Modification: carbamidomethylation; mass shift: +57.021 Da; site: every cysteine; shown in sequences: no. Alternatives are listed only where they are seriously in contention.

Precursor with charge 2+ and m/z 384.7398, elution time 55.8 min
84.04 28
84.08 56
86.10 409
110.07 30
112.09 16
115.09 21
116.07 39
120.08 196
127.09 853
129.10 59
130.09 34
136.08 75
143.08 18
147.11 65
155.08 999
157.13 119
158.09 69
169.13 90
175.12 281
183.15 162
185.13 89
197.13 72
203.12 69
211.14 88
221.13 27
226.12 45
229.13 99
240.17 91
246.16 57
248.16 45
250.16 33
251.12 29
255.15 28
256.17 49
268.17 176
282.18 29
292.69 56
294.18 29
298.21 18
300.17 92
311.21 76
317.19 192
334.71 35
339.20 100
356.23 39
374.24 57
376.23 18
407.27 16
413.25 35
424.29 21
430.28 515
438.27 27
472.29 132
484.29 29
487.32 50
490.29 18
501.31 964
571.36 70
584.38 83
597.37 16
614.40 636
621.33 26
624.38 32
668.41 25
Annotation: imm. L/I at 86.10, imm. R-NH3 at 112.09, internal AA-CO at 115.09, a_2 at 127.09, internal AA at 143.08, b_2 at 155.08, internal LA-CO at 157.13, y_1-NH3 at 158.09, y_1 at 175.12, internal PL-CO at 183.15, internal LA at 185.13, internal PL at 211.14, y_2-NH3 at 229.13, a_3 at 240.17, y_2 at 246.16, b_3-H2O at 250.16, internal ALA at 256.17, b_3 at 268.17, internal PLA at 282.18, internal LAL at 298.21, y_3-NH3 at 300.17, a_4 at 311.21, y_3 at 317.19, b_4 at 339.20, y_7++ at 356.23, parent-NH3++ at 376.23, y_4-NH3 at 413.25, y_4 at 430.28, y_5-NH3 at 484.29, y_5 at 501.31, y_6-NH3 at 597.37, y_6 at 614.40
Best hit: GPLALAAR (90%)
Mods: none | Formula: C34H61N11O9 | Precursor mass error: -0.4 ppm | Share of listed intensity explained: 79% | Bond coverage: 7 of 7 | Observed mass: 767.465 Da

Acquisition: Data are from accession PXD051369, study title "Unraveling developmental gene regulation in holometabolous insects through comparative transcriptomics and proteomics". The biological source of the sample is Bombyx mori. The sample: material: whole animal; time: egg, freshly laid (white); stage: egg. Digestion: trypsin. Setup: Orbitrap Exploris 480, HCD.